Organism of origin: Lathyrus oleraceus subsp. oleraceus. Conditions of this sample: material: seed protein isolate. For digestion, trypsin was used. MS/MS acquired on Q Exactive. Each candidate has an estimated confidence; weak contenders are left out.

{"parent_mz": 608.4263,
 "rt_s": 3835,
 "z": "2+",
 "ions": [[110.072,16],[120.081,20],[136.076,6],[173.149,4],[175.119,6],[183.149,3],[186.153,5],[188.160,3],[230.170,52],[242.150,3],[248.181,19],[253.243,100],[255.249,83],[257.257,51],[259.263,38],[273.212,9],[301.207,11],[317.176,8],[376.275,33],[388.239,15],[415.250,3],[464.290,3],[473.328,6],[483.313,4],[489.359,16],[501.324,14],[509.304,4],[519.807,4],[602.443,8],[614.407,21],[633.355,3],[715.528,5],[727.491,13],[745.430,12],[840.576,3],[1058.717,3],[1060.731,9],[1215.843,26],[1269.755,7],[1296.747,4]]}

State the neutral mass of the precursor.
Taking the proton mass 1.00728 off the m/z and then multiplying by 2 gives 1214.838 Da.

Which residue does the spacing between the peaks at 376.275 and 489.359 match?
The observed gap, 113.084, agrees with the residue mass of leucine or isoleucine (L/I), 113.084.

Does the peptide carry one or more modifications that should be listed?
Yes; a TMT 6/10/11-plex tag on the N-terminus and a TMT 6/10/11-plex tag on K7.

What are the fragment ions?
376.275 (y1 +K[TMT6plex]), 489.359 (y2 +L), 602.443 (y3 +L), 715.528 (y4 +L), 301.207 (b1 +[TMT6plex]-A), 388.239 (b2 +S), 501.324 (b3 +L), 614.407 (b4 +L), 727.491 (b5 +L), 840.576 (b6 +L), 483.313 (b3-H2O), 273.212 (a1), 473.328 (a3), 1215.843 (precursor), 230.170 (whole tag)

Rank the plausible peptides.
[TMT6plex]-ASLLLLK[TMT6plex]
Estimated confidence: high
Other possibilities: none close

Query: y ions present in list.
y1, y2, y3 and y4.

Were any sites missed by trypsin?
Zero missed sites.